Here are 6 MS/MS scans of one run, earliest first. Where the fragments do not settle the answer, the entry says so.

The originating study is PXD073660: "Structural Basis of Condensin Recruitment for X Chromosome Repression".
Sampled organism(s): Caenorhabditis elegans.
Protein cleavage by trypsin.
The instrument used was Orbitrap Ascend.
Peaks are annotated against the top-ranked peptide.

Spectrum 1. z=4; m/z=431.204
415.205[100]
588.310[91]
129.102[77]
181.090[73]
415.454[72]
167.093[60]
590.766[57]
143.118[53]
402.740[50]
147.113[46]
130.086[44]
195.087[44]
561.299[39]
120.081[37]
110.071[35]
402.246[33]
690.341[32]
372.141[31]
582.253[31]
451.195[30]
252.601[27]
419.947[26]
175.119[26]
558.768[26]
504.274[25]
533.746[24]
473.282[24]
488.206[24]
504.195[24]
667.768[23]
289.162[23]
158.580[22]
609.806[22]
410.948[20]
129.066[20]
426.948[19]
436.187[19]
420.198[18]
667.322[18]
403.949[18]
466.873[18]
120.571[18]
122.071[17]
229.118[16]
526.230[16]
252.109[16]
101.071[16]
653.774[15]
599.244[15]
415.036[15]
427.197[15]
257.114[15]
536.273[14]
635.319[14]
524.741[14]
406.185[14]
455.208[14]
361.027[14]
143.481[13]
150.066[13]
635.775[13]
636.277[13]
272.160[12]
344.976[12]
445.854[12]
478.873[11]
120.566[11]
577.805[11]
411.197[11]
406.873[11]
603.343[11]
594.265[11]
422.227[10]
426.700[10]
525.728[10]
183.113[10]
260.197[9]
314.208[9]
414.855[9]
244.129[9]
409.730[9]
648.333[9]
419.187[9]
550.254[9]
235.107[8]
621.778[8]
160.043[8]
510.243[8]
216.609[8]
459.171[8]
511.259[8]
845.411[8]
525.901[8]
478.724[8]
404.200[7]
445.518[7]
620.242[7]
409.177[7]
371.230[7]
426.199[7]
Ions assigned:
- 147.113: y1 +K
- 260.197: y2 +L
- 536.273: y8^2
- 609.806: y9^2 +F
- 406.873: y9^3
- 667.322: y10^2 +D
- 195.087: b1 +(cam)-H
- 252.109: b2 +G
- 504.195: b4 +HD
- 252.601: b4^2
- 525.728: b8^2
- 599.244: b9^2 +M(ox)
- 445.518: b10^3 +H
- 488.206: b11^3 +Q
- 525.901: b12^3 +L
- 129.102: y1-H2O
- 130.086: y1-NH3
- 371.230: y3-NH3
- 504.274: y8-CH4SO^2
- 577.805: y9-CH4SO^2
- 635.319: y10-CH4SO^2
- 167.093: a1
- 415.205: precursor-CH4SO^4
- 426.700: precursor-H2O^4
- 426.948: precursor-NH3^4
- 101.071: immonium Q
- 110.071: immonium H
- 120.081: immonium F
- 415.454: precursor-CH4SO^4 iso1
- 427.197: precursor-NH3^4 iso1
Likeliest peptide: (cam)-HGHDFNREM(ox)HQLK (doubtful, 35%); alternatively H(cam)GHDFNREM(ox)HQLK (doubtful, 20%); alternatively HGH(cam)DFNREM(ox)HQLK (doubtful, 15%)
Observed mass: 1720.787 Da

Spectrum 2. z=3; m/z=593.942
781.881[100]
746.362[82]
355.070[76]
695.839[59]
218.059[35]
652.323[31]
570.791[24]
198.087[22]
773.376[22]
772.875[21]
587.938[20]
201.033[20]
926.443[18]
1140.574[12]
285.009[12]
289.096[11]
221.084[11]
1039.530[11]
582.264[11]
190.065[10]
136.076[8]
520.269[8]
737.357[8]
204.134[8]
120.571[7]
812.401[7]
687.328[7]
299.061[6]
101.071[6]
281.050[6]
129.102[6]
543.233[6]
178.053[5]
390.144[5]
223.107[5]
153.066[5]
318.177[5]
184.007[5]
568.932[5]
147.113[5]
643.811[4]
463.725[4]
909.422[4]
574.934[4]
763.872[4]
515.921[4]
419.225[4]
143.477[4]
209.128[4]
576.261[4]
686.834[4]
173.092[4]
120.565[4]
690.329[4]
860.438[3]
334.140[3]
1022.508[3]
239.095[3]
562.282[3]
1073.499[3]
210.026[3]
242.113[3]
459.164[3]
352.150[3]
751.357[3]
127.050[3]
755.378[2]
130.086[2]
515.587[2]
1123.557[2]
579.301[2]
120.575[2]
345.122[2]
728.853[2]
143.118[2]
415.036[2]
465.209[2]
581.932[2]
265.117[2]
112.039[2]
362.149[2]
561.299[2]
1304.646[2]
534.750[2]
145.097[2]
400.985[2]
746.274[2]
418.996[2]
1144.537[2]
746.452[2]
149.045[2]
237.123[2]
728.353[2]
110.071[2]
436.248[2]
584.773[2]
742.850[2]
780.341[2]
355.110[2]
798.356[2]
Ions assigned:
- 147.113: y1 +K
- 204.134: y2 +G
- 318.177: y3 +N
- 419.225: y4 +T
- 561.299: y6 +AA
- 755.378: y7 +H(cam)
- 812.401: y8 +G
- 926.443: y9 +N
- 463.725: y9^2
- 1039.530: y10 +L
- 520.269: y10^2
- 1140.574: y11 +T
- 570.791: y11^2
- 652.323: y12^2 +Y
- 695.839: y13^2 +S
- 746.362: y14^2 +T
- 781.881: y15^2 +A
- 574.934: y16^3 +C(cam)
- 218.059: b2 +GC(cam)
- 289.096: b3 +A
- 390.144: b4 +T
- 129.102: y1-H2O
- 130.086: y1-NH3
- 237.123: y5-NH3^2
- 909.422: y9-NH3
- 1022.508: y10-NH3
- 1123.557: y11-NH3
- 562.282: y11-NH3^2
- 643.811: y12-NH3^2
- 686.834: y13-H2O^2
- 687.328: y13-NH3^2
- 772.875: y15-H2O^2
- 459.164: b5-H2O
- 190.065: a2
- 362.149: a4
- 587.938: precursor-H2O^3
- 145.097: internal-AT-CO
- 173.092: internal-AT
- 265.117: internal-YT
- 334.140: internal-TSY-H2O
- 352.150: internal-TSY
- 110.071: immonium H
- 136.076: immonium Y
- 773.376: y15-H2O^2 iso1
Likeliest peptide: GC(cam)ATSYTLNGH(cam)AATNGK (fairly confident, 90%)
Bonds covered: 15 of 16
Organism: Caenorhabditis elegans
Observed mass: 1778.804 Da

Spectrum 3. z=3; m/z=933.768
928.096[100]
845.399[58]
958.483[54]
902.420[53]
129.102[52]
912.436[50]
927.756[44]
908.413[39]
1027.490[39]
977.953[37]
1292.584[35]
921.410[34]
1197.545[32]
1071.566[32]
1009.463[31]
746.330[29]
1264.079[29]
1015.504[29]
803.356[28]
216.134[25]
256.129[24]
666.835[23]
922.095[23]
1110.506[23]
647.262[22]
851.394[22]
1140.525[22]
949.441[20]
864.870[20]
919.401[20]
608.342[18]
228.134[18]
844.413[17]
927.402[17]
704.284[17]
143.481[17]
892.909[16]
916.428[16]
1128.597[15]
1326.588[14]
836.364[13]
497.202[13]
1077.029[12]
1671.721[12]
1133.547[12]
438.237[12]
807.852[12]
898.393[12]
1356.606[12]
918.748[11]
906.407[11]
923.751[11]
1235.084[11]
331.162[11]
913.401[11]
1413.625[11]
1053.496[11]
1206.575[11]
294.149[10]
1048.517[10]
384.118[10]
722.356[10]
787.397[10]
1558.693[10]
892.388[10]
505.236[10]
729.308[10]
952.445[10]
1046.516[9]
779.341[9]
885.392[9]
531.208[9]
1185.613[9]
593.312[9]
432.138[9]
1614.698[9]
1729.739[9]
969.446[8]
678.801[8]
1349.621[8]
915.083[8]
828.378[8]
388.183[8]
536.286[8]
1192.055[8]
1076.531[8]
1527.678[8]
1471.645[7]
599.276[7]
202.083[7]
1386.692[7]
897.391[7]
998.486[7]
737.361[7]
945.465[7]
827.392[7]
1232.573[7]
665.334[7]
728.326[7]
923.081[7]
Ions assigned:
- 294.149: y2 +M(ox)K
- 536.286: y4 +NK
- 665.334: y5 +E
- 851.394: y6 +E(cam)
- 908.413: y7 +G
- 1009.463: y8 +T
- 505.236: y8^2
- 1110.506: y9 +T
- 1197.545: y10 +S
- 599.276: y10^2
- 1326.588: y11 +E
- 1413.625: y12 +S
- 1527.678: y13 +N
- 1614.698: y14 +S
- 807.852: y14^2
- 864.870: y15^2 +N
- 921.410: y16^2 +L
- 977.953: y17^2 +I
- 1027.490: y18^2 +V
- 1077.029: y19^2 +V
- 1235.084: y22^2 +SND
- 1292.584: y23^2 +D
- 216.134: b2 +SK
- 331.162: b3 +D
- 647.262: b6 +SND
- 746.330: b7 +V
- 845.399: b8 +V
- 958.483: b9 +I
- 1071.566: b10 +L
- 1185.613: b11 +N
- 593.312: b11^2
- 1386.692: b13 +SN
- 737.361: b14^2 +S
- 129.102: y1-H2O
- 787.397: y6-CH4SO
- 844.413: y7-CH4SO
- 945.465: y8-CH4SO
- 1046.516: y9-CH4SO
- 1133.547: y10-CH4SO
- 1349.621: y12-CH4SO
- 969.446: y17-NH3^2
- 728.326: b7-H2O
- 729.308: b7-NH3
- 827.392: b8-H2O
- 828.378: b8-NH3
- 912.436: precursor-CH4SO^3
- 927.756: precursor-H2O^3
- 928.096: precursor-NH3^3
- 202.083: internal-SN
- 228.134: internal-LN
- 432.138: internal-DSND
Likeliest peptide: SKDSNDVVILNSNSESTTGE(cam)ENKM(ox)K (doubtful, 25%); alternatively SKDSNDVVILNSNSESTTGEENK(cam)M(ox)K (doubtful, 25%); alternatively SKDSNDVVILNSNSESTTGEE(cam)NKM(ox)K (doubtful, 25%)
Observed mass: 2798.282 Da

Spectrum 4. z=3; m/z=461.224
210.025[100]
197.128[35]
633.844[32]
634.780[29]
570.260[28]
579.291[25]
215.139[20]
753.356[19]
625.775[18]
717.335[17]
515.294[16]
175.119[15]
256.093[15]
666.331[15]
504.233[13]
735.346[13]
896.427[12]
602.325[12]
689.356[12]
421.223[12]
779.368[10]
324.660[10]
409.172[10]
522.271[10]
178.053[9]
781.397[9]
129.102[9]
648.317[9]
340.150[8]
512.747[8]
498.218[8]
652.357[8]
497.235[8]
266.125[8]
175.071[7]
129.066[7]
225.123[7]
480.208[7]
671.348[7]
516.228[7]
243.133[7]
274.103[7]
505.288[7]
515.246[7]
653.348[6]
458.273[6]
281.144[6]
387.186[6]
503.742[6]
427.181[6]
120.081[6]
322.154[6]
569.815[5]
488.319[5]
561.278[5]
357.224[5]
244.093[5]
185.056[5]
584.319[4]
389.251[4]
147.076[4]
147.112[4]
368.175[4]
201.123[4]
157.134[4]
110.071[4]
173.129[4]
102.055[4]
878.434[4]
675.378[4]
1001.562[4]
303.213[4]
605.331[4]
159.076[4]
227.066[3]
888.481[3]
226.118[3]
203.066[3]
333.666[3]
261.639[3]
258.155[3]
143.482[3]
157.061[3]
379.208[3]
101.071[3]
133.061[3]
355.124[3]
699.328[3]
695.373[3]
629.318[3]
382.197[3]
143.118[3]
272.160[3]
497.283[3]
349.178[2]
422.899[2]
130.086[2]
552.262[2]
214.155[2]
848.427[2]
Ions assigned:
- 175.119: y1 +R
- 322.154: y2 +M(ox)
- 421.223: y3 +V
- 522.271: y4 +T
- 261.639: y4^2
- 579.291: y5 +G
- 666.331: y6 +S
- 333.666: y6^2
- 753.356: y7 +S
- 243.133: b2 +Q(deam)I
- 516.228: b5 +DSA
- 629.318: b6 +L
- 258.155: y2-CH4SO
- 357.224: y3-CH4SO
- 458.273: y4-CH4SO
- 515.294: y5-CH4SO
- 561.278: y5-H2O
- 281.144: y5-H2O^2
- 602.325: y6-CH4SO
- 648.317: y6-H2O
- 324.660: y6-H2O^2
- 689.356: y7-CH4SO
- 735.346: y7-H2O
- 368.175: y7-H2O^2
- 848.427: y8-H2O
- 225.123: b2-H2O
- 340.150: b3-H2O
- 427.181: b4-H2O
- 498.218: b5-H2O
- 102.055: a1
- 215.139: a2
- 256.093: internal-DSA-H2O
- 272.160: internal-SAL
- 274.103: internal-DSA
- 387.186: internal-IDSA
Likeliest peptide: Q(deam)IDSALSSGTVM(ox)R (fairly confident, 95%)
Bonds covered: 9 of 12
Organism: Caenorhabditis elegans
Observed mass: 1380.650 Da

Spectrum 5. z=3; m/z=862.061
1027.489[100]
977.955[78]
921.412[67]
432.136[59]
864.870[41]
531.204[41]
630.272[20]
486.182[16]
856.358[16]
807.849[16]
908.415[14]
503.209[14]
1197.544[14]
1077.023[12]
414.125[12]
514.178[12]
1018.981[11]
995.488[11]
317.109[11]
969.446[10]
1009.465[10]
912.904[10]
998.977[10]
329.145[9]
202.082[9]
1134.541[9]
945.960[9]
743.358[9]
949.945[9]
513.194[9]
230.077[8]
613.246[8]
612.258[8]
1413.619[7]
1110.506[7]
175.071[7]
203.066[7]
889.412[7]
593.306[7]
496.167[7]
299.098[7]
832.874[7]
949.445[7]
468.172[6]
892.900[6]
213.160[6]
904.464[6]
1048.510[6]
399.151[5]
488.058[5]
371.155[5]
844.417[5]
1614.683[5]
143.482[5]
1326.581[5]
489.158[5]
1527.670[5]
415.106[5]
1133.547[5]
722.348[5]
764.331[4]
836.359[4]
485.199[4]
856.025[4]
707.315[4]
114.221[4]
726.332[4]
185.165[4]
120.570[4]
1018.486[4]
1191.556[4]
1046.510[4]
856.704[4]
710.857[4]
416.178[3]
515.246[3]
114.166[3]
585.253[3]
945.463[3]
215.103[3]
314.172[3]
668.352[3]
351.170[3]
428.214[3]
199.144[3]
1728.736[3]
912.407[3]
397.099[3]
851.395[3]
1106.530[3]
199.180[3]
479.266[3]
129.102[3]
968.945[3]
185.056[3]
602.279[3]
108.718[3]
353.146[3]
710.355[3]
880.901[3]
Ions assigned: no assignments
Likeliest peptide: no reliable match
Observed mass: 2583.161 Da

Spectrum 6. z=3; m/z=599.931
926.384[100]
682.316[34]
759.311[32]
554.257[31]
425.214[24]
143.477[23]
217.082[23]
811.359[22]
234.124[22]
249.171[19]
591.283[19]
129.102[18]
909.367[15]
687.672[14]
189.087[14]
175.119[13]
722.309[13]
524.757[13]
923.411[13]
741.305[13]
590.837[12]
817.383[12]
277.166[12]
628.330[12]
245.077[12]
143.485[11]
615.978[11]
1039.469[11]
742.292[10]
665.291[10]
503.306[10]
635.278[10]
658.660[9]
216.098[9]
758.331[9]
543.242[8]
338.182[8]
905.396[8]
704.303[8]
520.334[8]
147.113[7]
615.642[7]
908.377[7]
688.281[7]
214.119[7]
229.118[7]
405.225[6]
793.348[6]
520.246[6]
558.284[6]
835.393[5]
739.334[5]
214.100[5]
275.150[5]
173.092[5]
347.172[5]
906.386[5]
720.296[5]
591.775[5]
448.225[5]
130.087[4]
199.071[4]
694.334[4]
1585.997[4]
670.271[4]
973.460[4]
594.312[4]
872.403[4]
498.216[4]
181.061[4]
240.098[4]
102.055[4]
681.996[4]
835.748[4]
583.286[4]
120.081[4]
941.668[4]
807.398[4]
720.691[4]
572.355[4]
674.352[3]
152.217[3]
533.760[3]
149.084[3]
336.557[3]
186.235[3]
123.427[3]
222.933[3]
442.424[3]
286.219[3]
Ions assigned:
- 175.119: y1 +R
- 338.182: y2 +Y
- 425.214: y3 +S
- 554.257: y4 +E
- 682.316: y5 +Q
- 811.359: y6 +E
- 926.384: y7 +D
- 1039.469: y8 +I
- 217.082: b2 +SQ(deam)
- 688.281: b6
- 759.311: b7 +A
- 872.403: b8 +I
- 665.291: y5-NH3
- 793.348: y6-H2O
- 908.377: y7-H2O
- 909.367: y7-NH3
- 199.071: b2-H2O
- 670.271: b6-H2O
- 741.305: b7-H2O
- 742.292: b7-NH3
- 189.087: a2
- 229.118: internal-LD
- 245.077: internal-DE
- 102.055: immonium E
Likeliest peptide: SQ(deam)LDENAIDEQESYR (tentative, 55%); alternatively SQLDEN(deam)AIDEQESYR (tentative, 40%)
Organism: Caenorhabditis elegans
Observed mass: 1796.771 Da